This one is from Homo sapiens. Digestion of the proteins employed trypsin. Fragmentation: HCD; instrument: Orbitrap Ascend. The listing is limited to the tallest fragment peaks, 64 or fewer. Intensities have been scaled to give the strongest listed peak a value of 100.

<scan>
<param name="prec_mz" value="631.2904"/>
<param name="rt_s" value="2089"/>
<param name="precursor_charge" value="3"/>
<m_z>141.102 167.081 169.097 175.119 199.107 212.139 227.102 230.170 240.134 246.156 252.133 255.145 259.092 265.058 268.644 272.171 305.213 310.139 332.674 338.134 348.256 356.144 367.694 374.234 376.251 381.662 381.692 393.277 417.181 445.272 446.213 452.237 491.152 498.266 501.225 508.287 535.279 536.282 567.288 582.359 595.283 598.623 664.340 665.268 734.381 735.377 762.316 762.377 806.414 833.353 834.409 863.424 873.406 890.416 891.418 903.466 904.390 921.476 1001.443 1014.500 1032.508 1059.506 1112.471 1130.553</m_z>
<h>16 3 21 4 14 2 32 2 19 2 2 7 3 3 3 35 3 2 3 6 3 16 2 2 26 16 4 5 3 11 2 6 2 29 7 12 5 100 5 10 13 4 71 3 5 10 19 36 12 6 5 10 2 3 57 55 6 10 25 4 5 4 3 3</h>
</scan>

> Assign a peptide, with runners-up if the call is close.
(tmtpro)-AC(cam)PEEPAAPS(ph)PEPR (very strong, 99%)

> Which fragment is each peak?
141.10 -> PA-28 internal, 169.10 -> PA internal, 175.12 -> y1, 199.11 -> PE-28 internal, 227.10 -> PE internal, 240.13 -> PAA internal, 255.15 -> y2-17, 259.09 -> EE internal, 265.06 -> PS(ph) internal, 272.17 -> y2, 305.21 -> cleaved tag, 332.67 -> y6-98^2, 338.13 -> PEE-18 internal, 348.26 -> a1, 356.14 -> PEE internal, 376.25 -> b1, 381.66 -> y6^2, 417.18 -> y7^2, 452.24 -> y9-98^2, 491.15 -> PS(ph)PE internal, 498.27 -> y4, 501.23 -> y9^2, 508.29 -> a2, 536.28 -> b2, 567.29 -> y5-98, 664.34 -> y6-98, 665.27 -> y5, 734.38 -> a4, 735.38 -> y7-98, 762.32 -> y6, 762.38 -> b4, 806.41 -> y8-98, 833.35 -> y7, 863.42 -> a5, 873.41 -> b5-18, 891.42 -> b5, 903.47 -> y9-98, 904.39 -> y8, 1001.44 -> y9, 1032.51 -> y10-98, 1059.51 -> b7, 1112.47 -> y10-18, 1130.55 -> b8

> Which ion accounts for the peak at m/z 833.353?
m/z 833.353 is assigned as y7, that is, the last 7 residues (APSPEPR), charge 1+.

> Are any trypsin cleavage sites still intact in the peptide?
Zero missed sites.